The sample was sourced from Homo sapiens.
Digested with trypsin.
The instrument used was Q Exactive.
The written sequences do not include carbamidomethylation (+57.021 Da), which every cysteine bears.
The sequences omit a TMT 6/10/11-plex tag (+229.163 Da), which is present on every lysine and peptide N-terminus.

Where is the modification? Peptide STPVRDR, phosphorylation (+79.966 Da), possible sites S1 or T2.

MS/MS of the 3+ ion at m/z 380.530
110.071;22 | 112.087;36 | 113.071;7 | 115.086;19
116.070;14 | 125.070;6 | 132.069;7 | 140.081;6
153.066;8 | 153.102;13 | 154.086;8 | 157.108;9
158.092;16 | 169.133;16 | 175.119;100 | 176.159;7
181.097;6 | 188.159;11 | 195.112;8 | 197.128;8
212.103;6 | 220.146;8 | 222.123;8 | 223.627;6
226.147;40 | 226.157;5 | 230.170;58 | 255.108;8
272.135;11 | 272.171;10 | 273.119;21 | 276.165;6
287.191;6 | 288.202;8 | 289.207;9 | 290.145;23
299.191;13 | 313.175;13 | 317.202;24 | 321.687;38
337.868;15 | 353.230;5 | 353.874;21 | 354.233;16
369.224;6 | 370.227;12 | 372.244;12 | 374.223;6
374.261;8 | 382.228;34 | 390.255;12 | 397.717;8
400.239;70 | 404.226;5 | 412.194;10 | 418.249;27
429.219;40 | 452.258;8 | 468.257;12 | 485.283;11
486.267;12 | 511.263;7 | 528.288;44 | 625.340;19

site: T2 | peptide: ST(+79.97)PVRDR. Supporting ion data: b1 at 317.202 and y6^2 at 412.194. Fit: T2, not S1.

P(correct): 0.98
Labelled peaks:
immonium R-NH3	112.087
y1-H2O	157.108
y1-NH3	158.092
PV-CO internal	169.133
y1	175.119
PV internal	197.128
y3^2	223.627
tag ion	230.170
y2-H2O	272.135
y2-NH3	273.119
a1	289.207
y2	290.145
y5-NH3^2	313.175
b1	317.202
y5^2	321.687
PVR internal	353.230
b2-H3PO4	400.239
y6^2	412.194
y3-NH3	429.219
PVRD internal	468.257
y4-NH3	528.288
y5-NH3	625.340